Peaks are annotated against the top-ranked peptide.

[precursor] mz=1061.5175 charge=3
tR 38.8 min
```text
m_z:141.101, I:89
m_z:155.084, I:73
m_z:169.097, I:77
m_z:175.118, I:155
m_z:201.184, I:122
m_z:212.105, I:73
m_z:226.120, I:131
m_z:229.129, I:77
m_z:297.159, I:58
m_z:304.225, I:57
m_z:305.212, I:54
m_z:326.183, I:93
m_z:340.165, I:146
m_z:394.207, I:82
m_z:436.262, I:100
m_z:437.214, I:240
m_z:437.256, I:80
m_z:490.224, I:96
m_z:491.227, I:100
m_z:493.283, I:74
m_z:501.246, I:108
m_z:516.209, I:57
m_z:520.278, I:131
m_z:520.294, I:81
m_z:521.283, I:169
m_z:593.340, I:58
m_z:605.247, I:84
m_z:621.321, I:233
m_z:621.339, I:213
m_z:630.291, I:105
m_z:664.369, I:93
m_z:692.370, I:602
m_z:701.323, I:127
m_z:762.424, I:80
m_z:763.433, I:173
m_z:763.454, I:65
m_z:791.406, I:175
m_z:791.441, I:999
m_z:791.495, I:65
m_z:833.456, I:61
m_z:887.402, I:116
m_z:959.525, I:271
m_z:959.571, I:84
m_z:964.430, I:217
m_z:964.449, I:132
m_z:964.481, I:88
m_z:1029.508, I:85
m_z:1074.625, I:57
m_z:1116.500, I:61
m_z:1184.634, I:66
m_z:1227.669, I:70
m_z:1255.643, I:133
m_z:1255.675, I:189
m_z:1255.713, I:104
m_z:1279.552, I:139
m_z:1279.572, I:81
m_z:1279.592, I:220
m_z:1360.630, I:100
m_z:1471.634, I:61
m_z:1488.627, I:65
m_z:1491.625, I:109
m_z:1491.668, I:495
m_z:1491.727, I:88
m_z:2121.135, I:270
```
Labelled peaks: 175.118 [y1 +R], 501.246 [y3 +YY], 630.291 [y4 +E], 701.323 [y5 +A], 887.402 [y6 +W], 1116.500 [y9 +SAA], 1279.572 [y10 +Y], 1491.668 [y12 +PD], 964.430 [y17^2+], 493.283 [b2 +(itraq8)-MG], 621.339 [b3 +Q], 692.370 [b4 +A], 791.441 [b5 +V], 959.525 [b7 +PA], 1184.634 [b10 +PAG], 1255.675 [b11 +A], 593.340 [a3], 141.101 [internal PA-28], 169.097 [internal PA], 212.105 [internal PGG], 226.120 [internal QP], 394.207 [internal PAPAG], 437.214 [internal PPGGQ], 305.212 [whole tag]
Putative peptide: (itraq8)-MGQAVPAPAGAPPGGQPDYSAAWAEYYR (very strong, 99%)
PTMs: an iTRAQ 8-plex tag on the N-terminus
Formula: C137[13C]7H208N37[15N]O42S
Error: +2.3 ppm
Residues the ladder does not order: M1-G2, P6-A7, P8-G10, P12-Q16, P17-D18, S20-A22

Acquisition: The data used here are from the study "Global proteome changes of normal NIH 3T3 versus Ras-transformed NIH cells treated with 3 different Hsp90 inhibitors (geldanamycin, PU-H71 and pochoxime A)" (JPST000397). The sample material stems from Mus musculus. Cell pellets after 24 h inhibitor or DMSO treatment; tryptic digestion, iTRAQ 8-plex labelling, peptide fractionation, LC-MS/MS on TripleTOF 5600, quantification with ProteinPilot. Recorded for this sample: material: cultured fibroblast cells; time: 24 h treatment; medium: DMEM with 10% fetal bovine serum; mixed in run: normal NIH-3T3 and Ras-transformed NIH-3T3 cells treated with vehicle (DMSO), geldanamycin, PU-H71 or pochoxime A. Digestion enzyme: trypsin. MS/MS acquired on TripleTOF 5600.